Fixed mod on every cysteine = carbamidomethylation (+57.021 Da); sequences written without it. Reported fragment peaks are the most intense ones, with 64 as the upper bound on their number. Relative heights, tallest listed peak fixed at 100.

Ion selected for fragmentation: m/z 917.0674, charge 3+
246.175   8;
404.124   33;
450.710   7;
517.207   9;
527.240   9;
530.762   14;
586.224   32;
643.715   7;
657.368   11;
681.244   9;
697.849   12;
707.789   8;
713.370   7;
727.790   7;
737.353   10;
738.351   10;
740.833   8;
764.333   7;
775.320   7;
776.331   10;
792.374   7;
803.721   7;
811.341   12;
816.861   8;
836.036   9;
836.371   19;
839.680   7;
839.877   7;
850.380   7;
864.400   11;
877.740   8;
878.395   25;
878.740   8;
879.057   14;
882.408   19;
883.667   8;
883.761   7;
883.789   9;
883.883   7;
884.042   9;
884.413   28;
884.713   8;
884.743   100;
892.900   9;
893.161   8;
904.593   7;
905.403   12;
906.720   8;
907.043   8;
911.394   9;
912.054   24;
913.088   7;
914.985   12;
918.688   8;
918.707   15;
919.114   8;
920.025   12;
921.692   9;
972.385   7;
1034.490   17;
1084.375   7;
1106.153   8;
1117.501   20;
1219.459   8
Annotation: [(530.762, "y9++"), (836.036, "y21+++"), (879.057, "y22+++"), (404.124, "b3"), (517.207, "b4"), (738.351, "y6-NH3"), (586.224, "b5-H3PO4"), (884.413, "p-H3PO4+++"), (911.394, "p-NH3+++"), (836.371, "y21+++ M+1")]
Proposed peptide: NECIS[Phospho]PVANEMNHLPAHSHDLQR
Estimated confidence: 50%
Competing matches: NECISPVANEMNHLPAHS[Phospho]HDLQR, 5%
Positional isomers that this scan does not fully resolve.
Measured neutral mass: 2748.180 Da

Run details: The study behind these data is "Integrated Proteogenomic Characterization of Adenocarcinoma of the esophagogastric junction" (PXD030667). Derived from Homo sapiens. Proteolysis was carried out with trypsin. Note that the instrument was autoflex.